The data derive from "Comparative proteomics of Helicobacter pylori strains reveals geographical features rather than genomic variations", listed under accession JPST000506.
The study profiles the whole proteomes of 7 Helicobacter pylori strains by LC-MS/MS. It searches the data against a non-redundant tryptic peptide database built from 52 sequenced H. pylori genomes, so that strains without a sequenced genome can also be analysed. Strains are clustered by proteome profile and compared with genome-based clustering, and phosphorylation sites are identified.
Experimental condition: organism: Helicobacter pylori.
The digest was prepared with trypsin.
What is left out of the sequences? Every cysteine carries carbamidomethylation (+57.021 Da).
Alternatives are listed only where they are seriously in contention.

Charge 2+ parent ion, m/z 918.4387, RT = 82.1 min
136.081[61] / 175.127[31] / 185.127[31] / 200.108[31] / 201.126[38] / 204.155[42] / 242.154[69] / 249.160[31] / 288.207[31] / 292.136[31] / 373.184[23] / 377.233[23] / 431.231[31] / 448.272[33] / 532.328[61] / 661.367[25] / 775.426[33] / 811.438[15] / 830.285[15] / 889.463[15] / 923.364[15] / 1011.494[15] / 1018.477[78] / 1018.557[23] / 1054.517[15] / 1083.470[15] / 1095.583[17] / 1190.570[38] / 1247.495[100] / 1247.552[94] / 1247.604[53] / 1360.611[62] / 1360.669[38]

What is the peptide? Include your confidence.
LAGAYLGGDENNEMLIR [99%]

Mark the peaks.
y11 (1247.552); y8 (1018.477); b3 (242.154); y4 (532.328); y10 (1190.570); y12 (1360.669); y6 (775.426); int. AGA (200.108); y2 (288.207); int. GAY (292.136); y1 (175.127); b2 (185.127); y5 (661.367); y7 (889.463)

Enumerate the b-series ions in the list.
b2 and b3.

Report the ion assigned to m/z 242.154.
You are looking at b3 at m/z 242.154, which corresponds to the first 3 residues (LAG), charge 1+.